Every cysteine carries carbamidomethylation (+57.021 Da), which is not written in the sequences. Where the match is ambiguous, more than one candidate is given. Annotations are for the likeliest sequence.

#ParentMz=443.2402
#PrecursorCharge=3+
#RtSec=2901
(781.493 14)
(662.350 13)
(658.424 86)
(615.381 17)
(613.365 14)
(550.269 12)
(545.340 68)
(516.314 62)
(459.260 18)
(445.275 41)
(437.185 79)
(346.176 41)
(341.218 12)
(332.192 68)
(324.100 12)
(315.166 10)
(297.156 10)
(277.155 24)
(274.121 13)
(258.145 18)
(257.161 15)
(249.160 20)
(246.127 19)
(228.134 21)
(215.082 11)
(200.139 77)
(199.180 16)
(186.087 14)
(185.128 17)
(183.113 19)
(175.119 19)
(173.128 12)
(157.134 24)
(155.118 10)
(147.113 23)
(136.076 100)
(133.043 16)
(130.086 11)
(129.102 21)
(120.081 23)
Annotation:
- y1, 147.113
- y3, 332.192
- y4, 445.275
- y5, 516.314
- y6, 615.381
- b2, 277.155
- b3, 437.185
- b4, 550.269
- y1-H2O, 129.102
- y1-NH3, 130.086
- y2-H2O, 257.161
- y2-NH3, 258.145
- y3-NH3, 315.166
- a2, 249.160
- internal-AI-CO, 157.134
- internal-AI, 185.128
- internal-GQ, 186.087
- internal-CI-CO, 246.127
- internal-CI, 274.121
- internal-YC, 324.100
- internal-VAIG, 341.218
- immonium C(cam), 133.043
- immonium Y, 136.076
Ranking:
1) LYCIYVAIGQK - 0.99
Modified residues: only the fixed ones
Precursor mass error: -1.4 ppm
Intensity explained: 58%
Backbone bonds with an ion: 8 of 10

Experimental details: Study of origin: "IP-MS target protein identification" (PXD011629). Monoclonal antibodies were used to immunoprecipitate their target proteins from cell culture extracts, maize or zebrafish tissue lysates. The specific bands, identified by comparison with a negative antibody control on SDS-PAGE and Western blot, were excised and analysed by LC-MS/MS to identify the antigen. The sample: material: SDS-PAGE gel band of immunoprecipitate; treatment: immunoprecipitation with monoclonal antibody; extract: antibody pull-down, in-gel digest. Enzyme used for proteolysis: trypsin. The peptide ions were fragmented by HCD.